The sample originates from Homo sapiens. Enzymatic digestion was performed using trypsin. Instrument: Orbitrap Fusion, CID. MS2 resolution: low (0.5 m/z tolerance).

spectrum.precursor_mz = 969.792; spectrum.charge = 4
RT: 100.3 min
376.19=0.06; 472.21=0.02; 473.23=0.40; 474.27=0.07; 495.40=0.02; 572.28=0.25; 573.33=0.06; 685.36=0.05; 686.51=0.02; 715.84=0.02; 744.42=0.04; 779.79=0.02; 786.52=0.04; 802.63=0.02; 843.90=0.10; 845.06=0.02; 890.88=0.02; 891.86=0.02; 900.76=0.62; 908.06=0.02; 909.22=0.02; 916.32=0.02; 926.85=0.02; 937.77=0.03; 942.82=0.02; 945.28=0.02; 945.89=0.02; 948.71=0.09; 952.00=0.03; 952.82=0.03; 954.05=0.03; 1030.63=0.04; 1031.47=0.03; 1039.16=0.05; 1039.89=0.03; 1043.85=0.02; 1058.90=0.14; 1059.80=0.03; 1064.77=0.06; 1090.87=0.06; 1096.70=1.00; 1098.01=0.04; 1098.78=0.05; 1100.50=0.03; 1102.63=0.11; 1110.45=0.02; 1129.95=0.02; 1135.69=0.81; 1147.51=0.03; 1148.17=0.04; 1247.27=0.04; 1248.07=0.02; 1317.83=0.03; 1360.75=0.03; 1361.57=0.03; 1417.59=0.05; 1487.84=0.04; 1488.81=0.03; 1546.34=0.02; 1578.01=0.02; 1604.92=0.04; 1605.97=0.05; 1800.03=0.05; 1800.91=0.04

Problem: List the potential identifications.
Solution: (+229.16)-VMQQQQQTTQQQLPQK(+42.01)VQAQVIQETIVPK(+229.16) [99%]

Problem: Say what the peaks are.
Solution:
1096.70  y26+++
900.76  b13++
473.23  y2+
572.28  y3+
843.90  b12++
948.71  b14++
474.27  y2+ isotope
376.19  y1+
573.33  y3+ isotope
685.36  y4+
1039.16  y16++
1098.01  b16++
786.52  y5+
1247.27  b19++
1147.51  b17++
1360.75  b21++
1100.50  b7+
686.51  y4+ isotope

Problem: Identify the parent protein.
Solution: Splicing factor 3A subunit 1 (SF3A1, Q15459), residues 116 to 144.

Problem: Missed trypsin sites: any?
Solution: No missed sites.